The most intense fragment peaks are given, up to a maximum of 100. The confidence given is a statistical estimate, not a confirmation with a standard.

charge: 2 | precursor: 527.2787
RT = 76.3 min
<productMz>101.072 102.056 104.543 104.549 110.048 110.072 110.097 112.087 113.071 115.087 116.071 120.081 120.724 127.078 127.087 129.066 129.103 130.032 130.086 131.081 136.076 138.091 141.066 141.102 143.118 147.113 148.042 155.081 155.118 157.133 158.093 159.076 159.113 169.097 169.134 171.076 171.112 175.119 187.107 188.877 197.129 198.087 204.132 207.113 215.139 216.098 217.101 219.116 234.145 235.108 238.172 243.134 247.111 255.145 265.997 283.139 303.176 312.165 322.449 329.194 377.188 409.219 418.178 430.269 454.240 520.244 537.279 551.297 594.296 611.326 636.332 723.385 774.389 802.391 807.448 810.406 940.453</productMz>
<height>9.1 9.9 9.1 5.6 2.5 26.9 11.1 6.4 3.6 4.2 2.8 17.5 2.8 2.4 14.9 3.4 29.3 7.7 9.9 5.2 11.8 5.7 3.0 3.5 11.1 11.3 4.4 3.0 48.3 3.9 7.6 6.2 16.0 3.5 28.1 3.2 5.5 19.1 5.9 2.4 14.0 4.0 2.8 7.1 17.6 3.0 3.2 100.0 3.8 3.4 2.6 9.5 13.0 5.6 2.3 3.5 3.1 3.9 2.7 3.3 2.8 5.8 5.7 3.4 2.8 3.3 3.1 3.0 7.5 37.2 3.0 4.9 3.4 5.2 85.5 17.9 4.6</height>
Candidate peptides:
  M[Oxidation]VPVPNAGPR (highly likely, 90%)
Molecular formula: C45H76N14O13S
Calculated monoisotopic mass: 1052.5437 Da
Precursor error: -0.8 ppm
Matched intensity: 37%
Bond coverage: 4 of 9
Protein's organism: Bordetella bronchiseptica
Residues the ladder does not order: M1-V2, P3-V4, P5-A7, G8-P9
Interpreted peaks:
y1: 175.119
y3: 329.194
y6: 611.326
y8: 807.448
b2: 247.111
y1-NH3: 158.093
y2-NH3: 255.145
y3-NH3: 312.165
y6-NH3: 594.296
a2: 219.116
internal-PNA: 283.139
R-NH3 immonium: 112.087

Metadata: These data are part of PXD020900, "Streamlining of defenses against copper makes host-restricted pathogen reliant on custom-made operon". The sample was sourced from Bordetella bronchiseptica. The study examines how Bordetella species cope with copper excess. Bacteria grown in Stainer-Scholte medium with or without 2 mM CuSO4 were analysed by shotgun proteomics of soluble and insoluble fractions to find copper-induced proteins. Sample conditions: material: cells; medium: Stainer-Scholte medium. Protein cleavage by trypsin. The data come from Q Exactive.